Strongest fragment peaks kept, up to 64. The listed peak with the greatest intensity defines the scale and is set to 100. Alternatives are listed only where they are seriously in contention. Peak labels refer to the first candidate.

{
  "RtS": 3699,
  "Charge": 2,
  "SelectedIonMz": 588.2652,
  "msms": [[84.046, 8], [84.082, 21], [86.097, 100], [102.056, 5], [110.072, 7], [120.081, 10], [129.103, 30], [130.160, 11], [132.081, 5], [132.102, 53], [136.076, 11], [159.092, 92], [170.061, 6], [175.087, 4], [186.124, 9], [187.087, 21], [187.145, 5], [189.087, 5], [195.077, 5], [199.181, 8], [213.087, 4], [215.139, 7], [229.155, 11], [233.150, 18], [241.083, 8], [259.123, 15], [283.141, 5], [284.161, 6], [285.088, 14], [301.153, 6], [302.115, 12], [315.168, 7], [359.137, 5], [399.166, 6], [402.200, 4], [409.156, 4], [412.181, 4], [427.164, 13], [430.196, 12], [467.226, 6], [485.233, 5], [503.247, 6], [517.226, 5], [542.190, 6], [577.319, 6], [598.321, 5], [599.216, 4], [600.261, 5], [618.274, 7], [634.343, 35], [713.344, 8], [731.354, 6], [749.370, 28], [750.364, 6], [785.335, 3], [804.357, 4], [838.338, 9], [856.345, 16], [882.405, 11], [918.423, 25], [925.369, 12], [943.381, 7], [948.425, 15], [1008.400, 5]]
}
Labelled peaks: 84.046 is a1; 84.082 is immonium K-NH3; 86.097 is immonium L/I; 102.056 is immonium E; 132.102 is y1; 159.092 is immonium W; 186.124 is int GK; 189.087 is int ST; 213.087 is a2; 215.139 is y2-H2O; 233.150 is y2; 241.083 is b2; 301.153 is int DGK; 302.115 is int WD; 315.168 is int GKE; 359.137 is int WDG; 399.166 is a3; 402.200 is int GKES; 409.156 is b3-H2O; 427.164 is b3; 430.196 is int DGKE; 542.190 is b4; 577.319 is y5; 599.216 is b5; 634.343 is y6; 731.354 is y7-H2O; 749.370 is y7; 838.338 is b7-H2O; 856.345 is b7; 918.423 is y8-NH3; 925.369 is b8-H2O; 943.381 is b8
Plausible peptides:
1) [-17.0265]-QEWDGKESTI	99%
Modified residues: cyclisation to pyroglutamate on the N-terminus
Theoretical neutral mass: 1174.5142 Da
Error: +1.4 ppm
Matched intensity: 67%
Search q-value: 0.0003
Measured neutral mass: 1174.516 Da
Residues the ladder does not order: Q1-E2, K6-E7

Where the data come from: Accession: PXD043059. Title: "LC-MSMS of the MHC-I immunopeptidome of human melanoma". Biological source: Homo sapiens. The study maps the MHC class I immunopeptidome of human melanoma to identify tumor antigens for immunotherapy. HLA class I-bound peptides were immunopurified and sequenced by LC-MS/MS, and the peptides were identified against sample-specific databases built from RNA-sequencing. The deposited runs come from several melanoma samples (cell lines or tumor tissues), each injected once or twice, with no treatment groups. The sample: extract: MHC class I immunoprecipitated peptides. The workflow contained no protease digestion step. Data were collected on orbitrap.